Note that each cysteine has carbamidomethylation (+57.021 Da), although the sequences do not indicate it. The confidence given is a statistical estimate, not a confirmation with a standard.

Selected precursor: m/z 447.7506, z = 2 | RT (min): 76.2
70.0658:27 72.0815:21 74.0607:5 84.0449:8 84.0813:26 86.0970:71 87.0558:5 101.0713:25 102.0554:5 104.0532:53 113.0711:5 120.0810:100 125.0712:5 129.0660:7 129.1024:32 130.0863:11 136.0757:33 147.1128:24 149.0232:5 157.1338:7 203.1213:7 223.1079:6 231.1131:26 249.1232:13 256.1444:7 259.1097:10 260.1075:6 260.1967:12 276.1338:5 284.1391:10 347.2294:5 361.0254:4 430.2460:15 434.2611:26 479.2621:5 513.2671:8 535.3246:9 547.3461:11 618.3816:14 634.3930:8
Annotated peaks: imm F (120.0810), imm L/I (86.0970), y(1)-H2O (129.1024), imm K-NH3 (84.0813), y(4) (434.2611), y(1) (147.1128), y(6) (618.3816), a(2) (249.1232), y(2) (260.1967), y(5) (547.3461), y(1)-NH3 (130.0863), b(2)-H2O (259.1097), imm E-H2O (84.0449), y(3) (347.2294), a(1) (102.0554)
Suggested sequence: EFALSSLK (high)
Modifications: none | Precursor mass error: +0.9 ppm | Intensity explained: 54% | Bond coverage: 6 of 7 | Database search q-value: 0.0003 | Source protein: Probable ATP-dependent RNA helicase DDX23 (NEMVEDRAFT_v1g228991, A7RYA5) | Protein's organism: Nematostella vectensis | Stretches of unproven order: E1-F2

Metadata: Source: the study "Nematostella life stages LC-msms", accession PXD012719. Sample origin: Nematostella vectensis. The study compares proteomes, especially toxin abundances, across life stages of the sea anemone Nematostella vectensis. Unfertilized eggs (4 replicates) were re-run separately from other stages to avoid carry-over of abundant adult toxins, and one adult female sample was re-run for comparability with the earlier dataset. Cleaved with trypsin. Fragmentation was carried out by HCD, with Q Exactive as the instrument.